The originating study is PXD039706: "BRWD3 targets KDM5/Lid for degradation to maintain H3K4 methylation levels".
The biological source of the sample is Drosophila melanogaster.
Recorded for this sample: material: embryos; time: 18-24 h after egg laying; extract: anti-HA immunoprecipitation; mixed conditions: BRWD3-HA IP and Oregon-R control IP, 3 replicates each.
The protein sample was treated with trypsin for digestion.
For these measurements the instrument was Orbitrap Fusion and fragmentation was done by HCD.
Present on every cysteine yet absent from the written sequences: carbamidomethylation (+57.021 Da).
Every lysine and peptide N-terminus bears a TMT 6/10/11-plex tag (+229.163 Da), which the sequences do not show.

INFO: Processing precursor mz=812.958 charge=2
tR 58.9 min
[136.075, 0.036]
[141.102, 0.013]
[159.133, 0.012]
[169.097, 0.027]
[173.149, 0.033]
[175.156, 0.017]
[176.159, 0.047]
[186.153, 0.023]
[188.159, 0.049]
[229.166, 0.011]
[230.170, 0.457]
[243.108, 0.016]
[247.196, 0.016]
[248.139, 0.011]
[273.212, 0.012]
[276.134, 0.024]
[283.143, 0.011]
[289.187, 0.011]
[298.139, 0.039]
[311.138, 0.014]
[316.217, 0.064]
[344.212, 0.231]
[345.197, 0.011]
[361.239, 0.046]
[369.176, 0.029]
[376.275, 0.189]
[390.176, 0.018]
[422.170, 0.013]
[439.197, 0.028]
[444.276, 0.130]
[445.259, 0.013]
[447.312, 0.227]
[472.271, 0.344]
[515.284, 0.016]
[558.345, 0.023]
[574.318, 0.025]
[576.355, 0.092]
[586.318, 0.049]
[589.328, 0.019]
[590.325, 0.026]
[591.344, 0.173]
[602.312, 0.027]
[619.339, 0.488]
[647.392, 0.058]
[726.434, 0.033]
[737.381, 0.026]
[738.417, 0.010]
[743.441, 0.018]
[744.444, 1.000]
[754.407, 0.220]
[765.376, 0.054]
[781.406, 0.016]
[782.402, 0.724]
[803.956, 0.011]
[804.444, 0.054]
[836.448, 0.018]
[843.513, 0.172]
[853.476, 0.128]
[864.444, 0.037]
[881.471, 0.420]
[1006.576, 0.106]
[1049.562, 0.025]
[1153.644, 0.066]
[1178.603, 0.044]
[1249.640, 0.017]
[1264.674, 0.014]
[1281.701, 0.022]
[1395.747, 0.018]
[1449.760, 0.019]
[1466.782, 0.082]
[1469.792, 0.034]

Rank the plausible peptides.
NQFYVPAEAK, 99%

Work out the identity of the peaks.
{"376.275": "y1+", "447.312": "y2+", "576.355": "y3+", "647.392": "y4+", "744.444": "y5+", "843.513": "y6+", "1006.576": "y7+", "1153.644": "y8+", "1281.701": "y9+", "344.212": "b1+", "472.271": "b2+", "619.339": "b3+", "782.402": "b4+", "881.471": "b5+", "1049.562": "b7+", "1178.603": "b8+", "1249.640": "b9+", "558.345": "y3-H2O+", "726.434": "y5-H2O+", "1264.674": "y9-NH3+", "602.312": "b3-NH3+", "765.376": "b4-NH3+", "864.444": "b5-NH3+", "316.217": "a1+", "444.276": "a2+", "591.344": "a3+", "754.407": "a4+", "853.476": "a5+", "803.956": "precursor-H2O++", "804.444": "precursor-NH3++", "141.102": "internal PA-CO", "169.097": "internal PA", "248.139": "internal QF-CO", "276.134": "internal QF", "283.143": "internal FY-CO", "298.139": "internal PAE", "311.138": "internal FY", "369.176": "internal PAEA", "439.197": "internal QFY", "136.075": "Imm-Y", "230.170": "whole tag"}

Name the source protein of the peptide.
Large ribosomal subunit protein uL30 (RpL7, P32100), residues 82 to 91.